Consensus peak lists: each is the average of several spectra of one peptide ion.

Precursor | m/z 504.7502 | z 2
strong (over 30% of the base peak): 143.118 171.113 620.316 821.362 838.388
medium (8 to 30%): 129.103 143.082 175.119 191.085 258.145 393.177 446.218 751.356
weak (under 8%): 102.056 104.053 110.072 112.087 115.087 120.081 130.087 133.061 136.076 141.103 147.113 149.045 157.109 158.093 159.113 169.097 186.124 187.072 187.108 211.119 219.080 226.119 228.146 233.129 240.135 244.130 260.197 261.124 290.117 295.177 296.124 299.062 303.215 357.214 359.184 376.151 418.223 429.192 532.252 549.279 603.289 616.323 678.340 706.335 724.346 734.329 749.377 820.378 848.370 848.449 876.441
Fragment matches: 104.053 immonium M, 112.087 immonium R-NH3, 133.061 y1, 136.076 immonium Y, 143.118 a2, 159.113 internal VS-CO, 169.097 internal VS-H2O, 171.113 b2, 187.108 internal VS, 191.085 internal SM-CO, 219.080 internal SM, 228.146 internal AR, 233.129 internal PY-CO, 240.135 b3-H2O, 258.145 b3, 261.124 internal PY, 290.117 internal SMA, 296.124 y2, 359.184 internal MAR, 376.151 y3-NH3, 393.177 y3, 446.218 internal SMAR, 532.252 y4-NH3, 549.279 y4, 603.289 y5-NH3, 616.323 b6, 620.316 y5, 734.329 y6-NH3, 751.356 y6, 820.378 y7-H2O, 821.362 y7-NH3, 838.388 y7, 848.449 a8, 876.441 b8
Ranking:
1) AVSMARPYN - 99%
Modified residues: none | Monoisotopic mass: 1007.4859 Da | Explained intensity: 78% | Backbone bonds with an ion: 7 of 8 | Source protein: Universal stress protein A (uspA, P0AED0) | Location: 23-31 | Protein's organism: Escherichia coli | Residues the ladder does not order: A1-V2

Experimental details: The sample was sourced from Escherichia coli. The fragmentation method was HCD.